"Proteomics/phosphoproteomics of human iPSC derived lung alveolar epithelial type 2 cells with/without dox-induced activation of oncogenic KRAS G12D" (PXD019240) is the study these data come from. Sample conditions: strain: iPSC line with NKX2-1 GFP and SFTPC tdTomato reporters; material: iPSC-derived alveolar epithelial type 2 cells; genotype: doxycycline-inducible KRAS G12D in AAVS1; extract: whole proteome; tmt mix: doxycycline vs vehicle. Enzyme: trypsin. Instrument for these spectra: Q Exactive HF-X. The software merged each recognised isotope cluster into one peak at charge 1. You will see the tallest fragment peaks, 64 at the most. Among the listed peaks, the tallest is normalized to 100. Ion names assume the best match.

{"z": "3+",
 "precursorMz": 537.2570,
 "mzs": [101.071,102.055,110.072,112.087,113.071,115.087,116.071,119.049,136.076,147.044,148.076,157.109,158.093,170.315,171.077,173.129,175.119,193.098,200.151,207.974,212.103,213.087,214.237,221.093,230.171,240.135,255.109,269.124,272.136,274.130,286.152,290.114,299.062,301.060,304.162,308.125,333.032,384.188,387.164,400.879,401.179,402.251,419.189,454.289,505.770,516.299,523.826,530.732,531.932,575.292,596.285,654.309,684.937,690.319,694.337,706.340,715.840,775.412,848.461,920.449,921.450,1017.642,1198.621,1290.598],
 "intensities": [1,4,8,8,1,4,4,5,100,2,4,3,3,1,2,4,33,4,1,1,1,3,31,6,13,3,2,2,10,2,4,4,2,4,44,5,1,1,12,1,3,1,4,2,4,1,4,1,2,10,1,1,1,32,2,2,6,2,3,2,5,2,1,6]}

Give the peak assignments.
175.119  y1
304.162  y2
419.189  y3
575.292  y4
690.319  y5
221.093  b2
308.125  b3
920.449  b8
157.109  y1-H2O
158.093  y1-NH3
286.152  y2-H2O
401.179  y3-H2O
290.114  b3-H2O
193.098  a2
272.136  int. DR
387.164  int. DRD
102.055  immonium E
112.087  immonium R-NH3
136.076  immonium Y

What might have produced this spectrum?
YGSIIDRDDRDER
Match confidence: 99%
Lower-ranked matches: none close